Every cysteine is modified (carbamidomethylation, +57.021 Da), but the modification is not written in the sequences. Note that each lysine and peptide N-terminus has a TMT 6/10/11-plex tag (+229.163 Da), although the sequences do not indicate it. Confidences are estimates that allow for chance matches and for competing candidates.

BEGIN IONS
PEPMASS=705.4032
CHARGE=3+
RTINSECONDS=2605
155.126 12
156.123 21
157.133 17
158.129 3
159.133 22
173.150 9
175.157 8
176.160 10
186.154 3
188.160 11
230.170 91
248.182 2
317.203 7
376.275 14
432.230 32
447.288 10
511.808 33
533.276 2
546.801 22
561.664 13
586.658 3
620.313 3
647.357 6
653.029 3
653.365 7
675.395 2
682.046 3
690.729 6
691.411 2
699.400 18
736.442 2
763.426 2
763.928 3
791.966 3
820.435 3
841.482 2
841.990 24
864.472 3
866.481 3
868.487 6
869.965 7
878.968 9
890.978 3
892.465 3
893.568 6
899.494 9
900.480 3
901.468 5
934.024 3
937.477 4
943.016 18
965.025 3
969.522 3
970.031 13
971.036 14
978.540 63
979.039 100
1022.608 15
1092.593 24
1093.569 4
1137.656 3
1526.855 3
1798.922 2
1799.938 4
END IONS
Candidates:
* SDTSKDECKK | 99%
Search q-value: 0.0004
Protein match: Serotransferrin (TF, A0ABI7XZV6)
Precursor neutral mass: 2113.188 Da
Ions assigned: [(376.275, "y1"), (893.568, "y3"), (447.288, "y3 2+"), (1022.608, "y4"), (511.808, "y4 2+"), (841.990, "y8 2+"), (561.664, "y8 3+"), (899.494, "y9 2+"), (317.203, "b1"), (432.230, "b2"), (533.276, "b3"), (620.313, "b4"), (1092.593, "b6"), (546.801, "b6 2+"), (869.965, "b9 2+"), (890.978, "y9-NH3 2+"), (699.400, "precursor-H2O 3+"), (230.170, "tag ion")]

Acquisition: Organism: Felis catus. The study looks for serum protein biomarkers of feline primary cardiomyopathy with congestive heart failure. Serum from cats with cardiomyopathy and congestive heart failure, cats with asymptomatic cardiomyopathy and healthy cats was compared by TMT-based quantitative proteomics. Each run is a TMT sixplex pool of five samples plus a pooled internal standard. The sample: material: serum. Digestion of the proteins employed trypsin. MS/MS acquired on Q Exactive.